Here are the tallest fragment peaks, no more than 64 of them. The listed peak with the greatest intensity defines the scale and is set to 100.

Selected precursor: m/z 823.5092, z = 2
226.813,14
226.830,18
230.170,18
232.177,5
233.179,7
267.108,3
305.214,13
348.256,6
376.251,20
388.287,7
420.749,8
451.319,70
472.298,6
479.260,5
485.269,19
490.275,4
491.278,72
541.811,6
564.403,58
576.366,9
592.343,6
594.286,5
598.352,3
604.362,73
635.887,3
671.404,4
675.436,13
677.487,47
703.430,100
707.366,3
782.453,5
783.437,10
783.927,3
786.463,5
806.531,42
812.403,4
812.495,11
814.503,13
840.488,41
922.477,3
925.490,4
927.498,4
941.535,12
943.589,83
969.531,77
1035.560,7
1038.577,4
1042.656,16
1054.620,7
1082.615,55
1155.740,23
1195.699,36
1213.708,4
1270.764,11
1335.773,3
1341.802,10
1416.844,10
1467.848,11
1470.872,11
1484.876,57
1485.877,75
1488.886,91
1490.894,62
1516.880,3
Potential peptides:
1. (+304.21)-ADLVHEILK(+304.21) 0.99
Modified residues: a TMTpro tag on the N-terminus and a TMTpro tag on K9
Molecular formula: C63[13C]14H130N14[15N]4O20
Theoretical neutral mass: 1645.0060 Da
Mass error: -1.3 ppm
Intensity explained: 67%
Bonds covered: 8 of 8
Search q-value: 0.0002
From protein: ABC transporter, substrate binding protein (appA, Q6ML31)
Location: 510-518
Protein's organism: Bdellovibrio bacteriovorus
Order not fixed by the main ion series: none
Interpreted peaks:
y1 451.319
y2 564.403
y3 677.487
y4 806.531
y5 943.589
y5++ 472.298
y6 1042.656
y7 1155.740
y8 1270.764
y8++ 635.887
b1 376.251
b2 491.278
b3 604.362
b4 703.430
b5 840.488
b5++ 420.749
b6 969.531
b6++ 485.269
b7 1082.615
b7++ 541.811
b8 1195.699
b8++ 598.352
a1 348.256
a3 576.366
a4 675.436
a5 812.495
a6 941.535
a7 1054.620
precursor-H2O++ 814.503
internal HE 267.108
internal LVHE 479.260
tag ion 305.214

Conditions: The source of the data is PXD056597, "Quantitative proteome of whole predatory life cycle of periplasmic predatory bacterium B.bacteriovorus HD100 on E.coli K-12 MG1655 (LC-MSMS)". The sample comes from Bdellovibrio bacteriovorus HD100. The sample: strain: HD100 and K-12 MG1655; material: cell pellet; genotype: wild type; medium: Ca/HEPES buffer. Protease used: trypsin. Source instrument: Orbitrap Fusion Lumos.